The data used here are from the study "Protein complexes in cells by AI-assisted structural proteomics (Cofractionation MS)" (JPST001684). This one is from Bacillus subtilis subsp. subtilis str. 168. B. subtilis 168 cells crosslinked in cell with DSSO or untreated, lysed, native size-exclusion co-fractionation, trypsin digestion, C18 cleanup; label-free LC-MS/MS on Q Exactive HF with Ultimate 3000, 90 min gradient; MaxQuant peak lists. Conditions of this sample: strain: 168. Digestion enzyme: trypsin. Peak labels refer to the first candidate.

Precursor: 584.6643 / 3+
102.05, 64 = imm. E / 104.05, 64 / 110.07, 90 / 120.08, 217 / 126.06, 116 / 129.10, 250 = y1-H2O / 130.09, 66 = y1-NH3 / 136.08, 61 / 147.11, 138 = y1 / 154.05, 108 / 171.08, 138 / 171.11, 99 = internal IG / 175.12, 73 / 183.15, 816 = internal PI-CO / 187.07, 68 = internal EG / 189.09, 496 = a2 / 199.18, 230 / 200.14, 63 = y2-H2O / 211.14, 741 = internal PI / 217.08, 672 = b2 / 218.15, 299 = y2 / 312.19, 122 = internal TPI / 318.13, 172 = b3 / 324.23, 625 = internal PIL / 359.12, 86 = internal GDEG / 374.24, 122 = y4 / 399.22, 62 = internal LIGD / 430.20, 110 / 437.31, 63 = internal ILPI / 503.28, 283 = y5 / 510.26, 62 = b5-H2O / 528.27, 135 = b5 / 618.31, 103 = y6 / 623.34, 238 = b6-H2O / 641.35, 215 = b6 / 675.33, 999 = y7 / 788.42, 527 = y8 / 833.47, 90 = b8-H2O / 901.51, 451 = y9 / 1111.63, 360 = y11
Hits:
  SETPILPILIGDEGVAK | almost certain, 99%
Mods: none
Chemical formula: C79H134N18O26
Calculated mass: 1750.9717 Da
Bonds covered: 12 of 16
Protein: 8-amino-7-oxononanoate synthase 1 (kbl, O31777)
Position in protein: 318-334
Taxon: Bacillus subtilis
Precursor neutral mass: 1750.971 Da
Stretches of unproven order: S1-E2, P4-I5, P7-I8, G14-V15